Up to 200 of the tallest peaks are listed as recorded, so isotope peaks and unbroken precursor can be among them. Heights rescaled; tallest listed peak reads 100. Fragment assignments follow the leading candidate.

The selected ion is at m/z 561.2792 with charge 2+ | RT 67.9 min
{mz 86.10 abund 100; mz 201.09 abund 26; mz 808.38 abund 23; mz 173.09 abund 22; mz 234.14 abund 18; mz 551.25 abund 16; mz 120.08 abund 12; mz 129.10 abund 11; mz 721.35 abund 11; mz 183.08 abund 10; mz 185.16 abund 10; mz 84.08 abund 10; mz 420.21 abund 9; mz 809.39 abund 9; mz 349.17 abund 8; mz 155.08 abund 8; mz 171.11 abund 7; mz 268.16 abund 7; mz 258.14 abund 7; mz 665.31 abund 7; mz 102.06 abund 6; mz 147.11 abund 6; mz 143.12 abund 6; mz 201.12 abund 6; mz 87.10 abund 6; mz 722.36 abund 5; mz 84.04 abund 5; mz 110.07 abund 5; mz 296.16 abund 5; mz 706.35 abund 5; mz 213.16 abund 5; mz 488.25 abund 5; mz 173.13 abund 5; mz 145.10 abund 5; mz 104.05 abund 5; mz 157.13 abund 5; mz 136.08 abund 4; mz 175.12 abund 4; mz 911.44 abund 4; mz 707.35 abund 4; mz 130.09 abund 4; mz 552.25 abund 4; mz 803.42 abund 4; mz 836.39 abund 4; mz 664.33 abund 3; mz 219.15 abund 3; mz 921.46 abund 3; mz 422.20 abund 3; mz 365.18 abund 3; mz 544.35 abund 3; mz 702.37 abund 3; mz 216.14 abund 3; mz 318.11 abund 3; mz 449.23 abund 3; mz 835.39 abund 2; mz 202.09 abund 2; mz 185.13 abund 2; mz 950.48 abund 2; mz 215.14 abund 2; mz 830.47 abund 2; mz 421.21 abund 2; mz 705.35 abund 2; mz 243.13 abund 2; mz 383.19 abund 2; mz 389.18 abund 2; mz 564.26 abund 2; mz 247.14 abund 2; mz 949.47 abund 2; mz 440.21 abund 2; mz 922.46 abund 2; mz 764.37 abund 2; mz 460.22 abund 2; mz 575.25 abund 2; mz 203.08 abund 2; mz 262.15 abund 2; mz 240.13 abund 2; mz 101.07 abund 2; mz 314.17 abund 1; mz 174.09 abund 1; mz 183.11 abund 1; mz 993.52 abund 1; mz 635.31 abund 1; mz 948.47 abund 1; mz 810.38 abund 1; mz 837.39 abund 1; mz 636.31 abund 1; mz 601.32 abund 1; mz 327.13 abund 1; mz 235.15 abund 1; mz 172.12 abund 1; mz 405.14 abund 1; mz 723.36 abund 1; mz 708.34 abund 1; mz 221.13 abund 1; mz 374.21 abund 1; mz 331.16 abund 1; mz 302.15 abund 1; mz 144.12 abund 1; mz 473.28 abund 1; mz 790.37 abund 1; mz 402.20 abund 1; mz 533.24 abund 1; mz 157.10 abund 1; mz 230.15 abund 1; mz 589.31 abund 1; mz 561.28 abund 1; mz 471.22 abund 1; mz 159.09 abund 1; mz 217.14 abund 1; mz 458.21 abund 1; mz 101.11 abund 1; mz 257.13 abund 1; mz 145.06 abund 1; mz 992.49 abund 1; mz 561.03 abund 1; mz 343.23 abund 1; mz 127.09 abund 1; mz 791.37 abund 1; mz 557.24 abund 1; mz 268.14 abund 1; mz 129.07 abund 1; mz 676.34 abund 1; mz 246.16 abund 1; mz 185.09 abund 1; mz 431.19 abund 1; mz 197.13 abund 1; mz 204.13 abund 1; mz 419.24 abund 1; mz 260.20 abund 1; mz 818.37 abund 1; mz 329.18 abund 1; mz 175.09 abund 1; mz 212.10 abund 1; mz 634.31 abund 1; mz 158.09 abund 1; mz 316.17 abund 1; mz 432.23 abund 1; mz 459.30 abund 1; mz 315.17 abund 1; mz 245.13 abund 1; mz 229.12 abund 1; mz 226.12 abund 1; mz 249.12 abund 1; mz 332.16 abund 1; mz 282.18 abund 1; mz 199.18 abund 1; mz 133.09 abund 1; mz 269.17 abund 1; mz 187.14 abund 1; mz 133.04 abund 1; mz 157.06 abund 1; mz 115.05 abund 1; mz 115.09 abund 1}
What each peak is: 147.11 -> y1+ +K, 234.14 -> y2+ +S, 349.17 -> y3+ +D, 420.21 -> y4+ +A, 551.25 -> y5+ +M, 664.33 -> y6+ +I, 721.35 -> y7+ +G, 808.38 -> y8+ +S, 921.46 -> y9+ +I, 201.09 -> b2+ +EA, 314.17 -> b3+ +I, 129.10 -> y1-H2O+, 130.09 -> y1-NH3+, 216.14 -> y2-H2O+, 331.16 -> y3-H2O+, 402.20 -> y4-H2O+, 533.24 -> y5-H2O+, 790.37 -> y8-H2O+, 488.25 -> y10-NH3++, 183.08 -> b2-H2O+, 296.16 -> b3-H2O+, 383.19 -> b4-H2O+, 440.21 -> b5-H2O+, 102.06 -> a1+, 173.09 -> a2+, 561.28 -> p++, 143.12 -> internal GI-CO, 145.06 -> internal SG, 157.13 -> internal AI-CO, 171.11 -> internal GI, 173.13 -> internal IS-CO, 175.09 -> internal MA-CO, 183.11 -> internal IS-H2O, 185.13 -> internal AI, 201.12 -> internal IS, 203.08 -> internal MA, 217.14 -> internal IM-CO, 240.13 -> internal ISG-H2O, 245.13 -> internal IM, 258.14 -> internal ISG, 302.15 -> internal GIM, 318.11 -> internal MAD, 329.18 -> internal AISG, 389.18 -> internal SGIM, 405.14 -> internal MADS, 84.04 -> immonium E-H2O, 84.08 -> immonium K-NH3, 86.10 -> immonium L/I, 101.11 -> immonium K, 104.05 -> immonium M, 87.10 -> immonium L/I iso1, 144.12 -> internal GI-CO iso1, 172.12 -> internal GI iso1, 174.09 -> a2+ iso1, 202.09 -> b2+ iso1, 235.15 -> y2+ iso1, 552.25 -> y5+ iso1, 722.36 -> y7+ iso1, 723.36 -> y7+ iso2, 791.37 -> y8-H2O+ iso1, 809.39 -> y8+ iso1, 922.46 -> y9+ iso1
Putative IDs:
1. EAISGIMADSK [0.99]
Mods: none
Elemental formula: C46H80N12O18S
Intensity explained: 70%
Backbone bonds with an ion: 9 of 10
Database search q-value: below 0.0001
Probable second peptide in the scan: TAFTTLPESR, charge 2, m/z 561.79; its peaks: 175.12 -> y1+, 262.15 -> y2+, 421.21 -> b4+, 702.37 -> y6+, 803.42 -> y7+, 948.47 -> b9+

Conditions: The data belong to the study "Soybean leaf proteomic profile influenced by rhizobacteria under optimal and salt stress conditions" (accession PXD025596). The sample analysed here came from Glycine max. Recorded for this sample: material: leaf; setting: growth chamber, vermiculite; time: 28 days after planting. The enzyme used for digestion was trypsin. Run on Q Exactive HF.